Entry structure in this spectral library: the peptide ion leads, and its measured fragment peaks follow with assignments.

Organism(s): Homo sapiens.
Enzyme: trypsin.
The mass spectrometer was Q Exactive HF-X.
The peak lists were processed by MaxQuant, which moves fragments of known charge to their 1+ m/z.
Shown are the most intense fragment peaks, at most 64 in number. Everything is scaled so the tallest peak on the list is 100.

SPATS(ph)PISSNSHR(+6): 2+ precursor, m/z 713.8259
210.33 / 8
210.36 / 8
224.10 / 5
237.01 / 4
238.12 / 14 = b(3)-H2O
252.14 / 5 = internal PAT-H2O
256.13 / 23 = b(3)
261.13 / 4
266.59 / 4
270.15 / 4 = internal PAT
280.17 / 5
300.98 / 3
339.17 / 6 = b(4)-H2O
357.18 / 6 = b(4)
391.17 / 5
405.24 / 5 = y(3)
408.19 / 14
426.20 / 8 = b(5)-H3PO4
452.24 / 10 = y(8)²⁺
519.28 / 4 = y(4)
537.27 / 5 = y(10)-H3PO4²⁺
550.79 / 4
563.79 / 5
569.76 / 5
599.80 / 4
606.31 / 12 = y(5)
612.32 / 13
612.81 / 6
616.40 / 11
621.33 / 5 = y(12)-H3PO4²⁺
632.80 / 4
633.31 / 9
656.82 / 6
660.82 / 5
664.84 / 12 = precursor-H3PO4²⁺
665.31 / 16
665.82 / 7
670.30 / 4 = y(12)²⁺
693.34 / 44 = y(6)
806.43 / 14 = y(7)
827.37 / 5
886.45 / 6 = y(8)-NH3
903.48 / 100 = y(8)
903.68 / 5
972.50 / 53 = y(9)-H3PO4
1029.52 / 27
1055.54 / 79
1070.48 / 6 = y(9)
1073.54 / 25 = y(10)-H3PO4
1126.56 / 9
1144.58 / 7 = y(11)-H3PO4
1171.53 / 6 = y(10)
1284.64 / 20
1292.65 / 21
1310.66 / 81
Estimated probability: 0.99

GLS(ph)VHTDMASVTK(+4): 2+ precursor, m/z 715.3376
201.12 / 5 = internal VT
210.13 / 3
213.09 / 6
213.16 / 5
214.12 / 3
215.14 / 3
224.10 / 3
226.12 / 6
229.12 / 3
234.18 / 7 = y(2)-H2O
237.13 / 5 = internal VH
240.14 / 17 = b(3)-H3PO4
251.18 / 4
252.19 / 21 = y(2)
300.99 / 4
306.16 / 5
311.21 / 24
312.16 / 3
339.20 / 8 = b(4)-H3PO4
366.23 / 4
398.41 / 3
436.26 / 4
438.29 / 3 = y(4)
443.17 / 4
448.27 / 4
476.27 / 10 = b(5)-H3PO4
488.25 / 6 = y(9)-H2O²⁺
537.78 / 10 = y(10)-H2O²⁺
546.79 / 8 = y(10)²⁺
564.29 / 3
617.32 / 16
617.85 / 5
629.32 / 4
633.34 / 4
640.37 / 6 = y(6)
648.84 / 4
657.35 / 17
657.84 / 9
661.32 / 4
662.84 / 4
675.36 / 4
724.31 / 5
738.40 / 4
755.40 / 8 = y(7)
756.38 / 3
781.92 / 4
823.38 / 6 = b(8)-H3PO4
856.43 / 26 = y(8)
892.41 / 4
894.42 / 8 = b(9)-H3PO4
963.45 / 9
975.48 / 9 = y(9)-H2O
981.46 / 10 = b(10)-H3PO4
988.49 / 6
992.49 / 7
993.50 / 62 = y(9)
1062.51 / 9
1080.51 / 7 = b(11)-H3PO4
1092.58 / 10 = y(10)
1143.59 / 9
1161.59 / 34 = y(11)-H3PO4
1163.55 / 4
1331.70 / 100
Estimated probability: 0.99

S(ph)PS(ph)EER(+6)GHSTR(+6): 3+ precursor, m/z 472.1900
200.01 / 40
201.01 / 25
208.11 / 8
208.16 / 7
218.02 / 5
226.08 / 6
236.10 / 17
244.16 / 5
261.13 / 5
264.18 / 7 = y(2)-H2O
278.19 / 34
363.21 / 13 = y(6)²⁺
365.19 / 7
368.89 / 12
369.22 / 13 = y(3)
374.21 / 8
378.22 / 14
386.89 / 11
393.99 / 41
400.86 / 9
401.24 / 40
407.57 / 20
427.73 / 16 = y(7)²⁺
433.89 / 14
463.24 / 5
480.21 / 42
491.76 / 5
506.36 / 6
518.95 / 6
520.74 / 10
531.76 / 5
540.25 / 5
555.77 / 5
593.29 / 5
603.41 / 23
609.26 / 6
623.34 / 5
672.44 / 22
742.38 / 5
813.47 / 94
926.59 / 15
928.58 / 8
965.49 / 17 = y(8)-H2O
983.51 / 47 = y(8)
1052.53 / 46 = y(9)-H3PO4
1080.52 / 31
1147.57 / 28
1149.58 / 39 = y(10)-H3PO4
1159.64 / 9
1167.55 / 8
1173.58 / 5
1176.66 / 35
1183.65 / 12
1189.74 / 15
1202.66 / 64
1217.59 / 66
1221.67 / 6
1237.69 / 20
1256.62 / 7
1300.64 / 17
1317.67 / 100
1335.69 / 24
1397.64 / 6
1537.83 / 7
Estimated probability: 0.99